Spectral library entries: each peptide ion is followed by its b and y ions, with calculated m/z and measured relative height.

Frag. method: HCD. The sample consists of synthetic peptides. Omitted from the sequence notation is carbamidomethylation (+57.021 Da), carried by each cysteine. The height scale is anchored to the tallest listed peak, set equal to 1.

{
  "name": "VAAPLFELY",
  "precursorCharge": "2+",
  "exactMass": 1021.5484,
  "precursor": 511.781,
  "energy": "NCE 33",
  "mz": [171.11, 182.08, 242.15, 295.17, 339.20, 452.29, 599.36, 728.40, 781.41, 841.48],
  "intensity": [0.21, 1.00, 0.08, 0.29, 0.05, 0.19, 0.16, 0.23, 0.04, 0.03],
  "annotation": ["b2", "y1", "b3", "y2", "b4", "b5", "b6", "b7", "y6", "b8"]
}

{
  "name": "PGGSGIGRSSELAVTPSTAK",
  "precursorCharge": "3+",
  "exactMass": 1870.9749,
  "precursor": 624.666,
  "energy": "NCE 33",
  "mz": [147.11, 155.08, 212.10, 218.15, 252.14, 299.14, 319.20, 341.69, 356.16, 406.23, 469.24, 493.24, 503.28, 549.78, 585.30, 604.33, 634.83, 682.36, 685.36, 702.38, 703.40, 758.92, 774.44, 787.43, 830.95, 859.46, 887.97, 985.47, 1098.55, 1169.59, 1268.66, 1369.71],
  "intensity": [0.14, 0.22, 0.11, 0.12, 0.02, 0.06, 0.09, 0.02, 0.03, 0.03, 0.04, 0.27, 0.53, 0.22, 0.34, 0.31, 0.09, 0.02, 0.09, 0.14, 0.19, 0.05, 0.17, 0.17, 0.09, 0.34, 1.00, 0.09, 0.03, 0.06, 0.04, 0.03],
  "annotation": ["y1", "b2", "b3", "y2", "y5^2+", "b4", "y3", "b8^2+", "b5", "y4", "b6", "b11^2+", "y5", "b12^2+", "b13^2+", "y6", "b14^2+", "b8", "b15^2+", "y14^2+", "y7", "y15^2+", "y8", "y16^2+", "y17^2+", "y18^2+", "y19^2+", "b11", "b12", "b13", "b14", "b15"]
}

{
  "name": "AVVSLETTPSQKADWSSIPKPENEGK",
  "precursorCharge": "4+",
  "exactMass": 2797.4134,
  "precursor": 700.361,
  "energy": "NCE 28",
  "mz": [147.11, 171.11, 204.13, 270.18, 333.18, 357.21, 447.22, 449.74, 470.30, 496.24, 506.28, 549.79, 593.31, 599.34, 634.32, 666.67, 673.32, 686.35, 700.35, 714.37, 734.03, 743.86, 777.05, 779.38, 801.41, 814.74, 843.43, 843.75, 865.77, 876.78, 898.46, 907.46, 950.97, 950.99, 999.50, 999.51, 1011.55, 1050.02, 1098.58, 1100.55, 1185.61, 1265.13, 1371.69, 1557.75],
  "intensity": [0.05, 0.92, 0.18, 0.25, 0.02, 0.13, 0.05, 0.31, 0.02, 0.06, 0.03, 0.02, 0.03, 0.02, 0.03, 0.40, 0.41, 0.13, 0.85, 0.02, 0.33, 0.03, 0.65, 0.05, 0.08, 0.47, 0.06, 0.98, 0.02, 0.65, 1.00, 0.03, 0.05, 0.05, 0.71, 0.71, 0.02, 0.13, 0.04, 0.27, 0.05, 0.02, 0.02, 0.01],
  "annotation": ["y1", "b2", "y2", "b3", "y3", "b4", "y4", "y8^2+", "b5", "y13^3+", "y9^2+", "y10^2+", "y11^2+", "b6", "y17^3+", "y18^3+", "y6", "y12^2+", "y19^3+", "b14^2+", "y20^3+", "y13^2+", "y21^3+", "y14^2+", "y7", "y22^3+", "y15^2+", "y23^3+", "b24^3+", "y24^3+", "y8", "y16^2+", "y17^2+", "b18^2+", "y18^2+", "b19^2+", "y9", "y19^2+", "y10", "y20^2+", "y11", "y23^2+", "y12", "y14"]
}

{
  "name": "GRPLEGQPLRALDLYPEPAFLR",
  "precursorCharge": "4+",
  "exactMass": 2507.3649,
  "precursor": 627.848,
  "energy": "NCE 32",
  "mz": [175.12, 214.13, 288.20, 302.18, 369.70, 415.23, 435.27, 506.31, 552.82, 553.31, 553.31, 588.34, 603.36, 610.33, 644.88, 702.39, 702.88, 732.40, 733.40, 738.39, 758.93, 829.46, 840.47, 886.00, 953.51],
  "intensity": [0.05, 0.03, 0.01, 0.15, 0.02, 0.12, 0.03, 0.07, 0.01, 0.04, 0.04, 0.01, 0.75, 0.01, 0.01, 1.00, 0.80, 0.09, 0.04, 0.04, 0.63, 0.46, 0.56, 0.02, 0.06],
  "annotation": ["y1", "b2", "y2", "y5^2+", "b7^2+", "y7^2+", "y3", "y4", "b10^2+", "y9^2+", "b5", "b11^2+", "y5", "b6", "b12^2+", "b13^2+", "y12^2+", "y6", "y19^3+", "b7", "b14^2+", "y7", "b15^2+", "y15^2+", "b17^2+"]
}

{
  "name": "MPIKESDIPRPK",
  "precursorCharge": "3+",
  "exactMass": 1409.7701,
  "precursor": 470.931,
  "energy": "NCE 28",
  "mz": [147.11, 229.10, 244.17, 249.16, 305.71, 342.18, 343.68, 400.27, 401.19, 406.73, 457.74, 470.28, 471.26, 497.32, 535.30, 584.31, 591.85, 599.32, 610.40, 632.84, 640.37, 686.35, 725.43, 801.38, 812.46, 914.47, 941.51, 1069.60],
  "intensity": [0.02, 0.02, 0.03, 0.16, 0.13, 0.03, 0.01, 0.02, 0.09, 0.01, 0.03, 0.02, 0.43, 0.76, 0.22, 0.01, 0.16, 0.02, 0.09, 0.01, 1.00, 0.02, 0.03, 0.22, 0.06, 0.02, 0.08, 0.04],
  "annotation": ["y1", "b2", "y2", "y4^2+", "y5^2+", "b3", "b6^2+", "y3", "b7^2+", "y7^2+", "b8^2+", "b4", "y8^2+", "y4", "y9^2+", "b10^2+", "y10^2+", "b5", "y5", "b11^2+", "y11^2+", "b6", "y6", "b7", "y7", "b8", "y8", "y9"]
}

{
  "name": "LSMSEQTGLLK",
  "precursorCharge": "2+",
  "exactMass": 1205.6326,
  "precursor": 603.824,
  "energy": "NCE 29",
  "mz": [147.11, 201.12, 260.20, 332.16, 373.28, 419.20, 430.30, 438.25, 503.77, 531.35, 547.28, 548.24, 659.41, 788.45, 834.37, 875.48, 947.45, 1006.52, 1093.56],
  "intensity": [0.09, 0.35, 0.07, 0.01, 0.03, 0.02, 0.10, 0.02, 0.16, 0.15, 0.03, 0.01, 0.17, 0.29, 0.03, 1.00, 0.03, 0.65, 0.56],
  "annotation": ["y1", "b2", "y2", "b3", "y3", "b4", "y4", "y8^2+", "y9^2+", "y5", "y10^2+", "b5", "y6", "y7", "b8", "y8", "b9", "y9", "y10"]
}

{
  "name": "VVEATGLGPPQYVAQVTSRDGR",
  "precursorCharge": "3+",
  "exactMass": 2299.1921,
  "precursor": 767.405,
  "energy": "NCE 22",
  "mz": [175.12, 199.14, 232.14, 328.19, 399.22, 500.27, 557.29, 670.38, 690.35, 727.40, 787.41, 815.92, 872.46, 900.97, 951.50, 987.01, 1051.53],
  "intensity": [0.02, 0.16, 0.03, 0.12, 0.13, 0.09, 0.08, 0.14, 0.04, 0.15, 0.75, 1.00, 0.17, 0.55, 0.32, 0.21, 0.29],
  "annotation": ["y1", "b2", "y2", "b3", "b4", "b5", "b6", "b7", "y12^2+", "b8", "y14^2+", "y15^2+", "y16^2+", "y17^2+", "y18^2+", "y19^2+", "y20^2+"]
}

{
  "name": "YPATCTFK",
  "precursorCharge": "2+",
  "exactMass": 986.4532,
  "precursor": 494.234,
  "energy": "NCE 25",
  "mz": [147.11, 261.12, 294.18, 332.16, 364.18, 395.23, 412.70, 555.26, 656.31, 727.34, 824.40, 841.35],
  "intensity": [0.02, 0.07, 0.01, 0.02, 0.01, 0.01, 1.00, 0.02, 0.08, 0.31, 0.28, 0.01],
  "annotation": ["y1", "b2", "y2", "b3", "y6^2+", "y3", "y7^2+", "y4", "y5", "y6", "y7", "b7"]
}

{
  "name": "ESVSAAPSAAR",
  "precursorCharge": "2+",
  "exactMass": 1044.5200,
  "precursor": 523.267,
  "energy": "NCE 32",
  "mz": [175.12, 217.08, 246.16, 251.14, 286.66, 316.15, 317.19, 365.70, 403.18, 404.23, 415.23, 474.22, 501.28, 545.26, 572.32, 643.35, 730.38, 829.45, 916.48],
  "intensity": [0.04, 0.13, 0.01, 0.08, 0.02, 0.02, 0.01, 0.01, 0.01, 0.03, 0.01, 0.01, 0.94, 0.01, 0.57, 0.45, 1.00, 0.17, 0.03],
  "annotation": ["y1", "b2", "y2", "y5^2+", "y6^2+", "b3", "y3", "y8^2+", "b4", "y4", "y9^2+", "b5", "y5", "b6", "y6", "y7", "y8", "y9", "y10"]
}

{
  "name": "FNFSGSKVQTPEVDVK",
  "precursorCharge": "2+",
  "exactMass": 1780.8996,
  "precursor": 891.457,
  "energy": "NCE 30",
  "mz": [147.11, 246.18, 262.12, 361.21, 409.19, 460.28, 640.27, 643.85, 661.82, 686.37, 687.37, 760.90, 768.37, 768.87, 787.42, 817.92, 818.40, 867.44, 915.48, 995.49, 1014.55, 1096.54, 1142.64, 1229.67, 1286.70, 1322.64, 1373.73, 1421.71, 1520.80, 1536.73, 1635.80],
  "intensity": [0.51, 1.00, 0.73, 0.45, 0.19, 0.22, 0.07, 0.06, 0.06, 0.86, 0.40, 0.66, 0.16, 0.23, 0.42, 0.14, 0.08, 0.76, 0.35, 0.29, 0.59, 0.85, 0.24, 0.08, 0.29, 0.16, 0.24, 0.08, 0.08, 0.52, 0.07],
  "annotation": ["y1", "y2", "b2", "y3", "b3", "y4", "b6", "y12^2+", "b12^2+", "y6", "y13^2+", "y14^2+", "b7", "b14^2+", "y7", "y15^2+", "b15^2+", "b8", "y8", "b9", "y9", "b10", "y10", "y11", "y12", "b12", "y13", "b13", "y14", "b14", "b15"]
}